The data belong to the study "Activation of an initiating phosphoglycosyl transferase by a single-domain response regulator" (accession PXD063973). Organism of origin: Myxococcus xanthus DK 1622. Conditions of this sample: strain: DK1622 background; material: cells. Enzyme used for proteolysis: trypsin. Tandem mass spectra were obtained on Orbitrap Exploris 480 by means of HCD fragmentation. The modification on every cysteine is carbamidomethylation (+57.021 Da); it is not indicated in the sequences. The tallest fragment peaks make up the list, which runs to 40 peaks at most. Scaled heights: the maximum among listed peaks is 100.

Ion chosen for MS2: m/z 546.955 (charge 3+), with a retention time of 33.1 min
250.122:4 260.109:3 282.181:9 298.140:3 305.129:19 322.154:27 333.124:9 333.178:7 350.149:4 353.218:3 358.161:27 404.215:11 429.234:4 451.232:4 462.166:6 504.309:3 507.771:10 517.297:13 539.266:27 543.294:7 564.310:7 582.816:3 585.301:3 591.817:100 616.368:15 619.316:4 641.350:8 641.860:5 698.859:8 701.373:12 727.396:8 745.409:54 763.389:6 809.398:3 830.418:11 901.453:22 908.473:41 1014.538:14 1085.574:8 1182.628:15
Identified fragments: y4 at 564.310; y5 at 701.373; y6 at 830.418; y7 at 901.453; y7^2 at 451.232; y8 at 1014.538; y8^2 at 507.771; y9 at 1085.574; y9^2 at 543.294; y10 at 1182.628; y10^2 at 591.817; y11^2 at 641.350; y12^2 at 698.859; y13^2 at 763.389; b3 at 358.161; y10-18^2 at 582.816; internal-PAL at 282.181; internal-PALA at 353.218; internal-PALAEH at 619.316
Peptide call: LEDVPALAEHFLER
How sure: very high
Also possible: none
Modified residues: none; Theoretical neutral mass: 1637.8413 Da; Matched intensity: 51%; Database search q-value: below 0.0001; Protein match: Sigma-54 dependent DNA-binding response regulator Nla19 (nla19, Q1DDD5); Location: 326-339; Protein's organism: Myxococcus xanthus; Neutral mass: 1637.843 Da; Order not shown by the fragments: F11-R14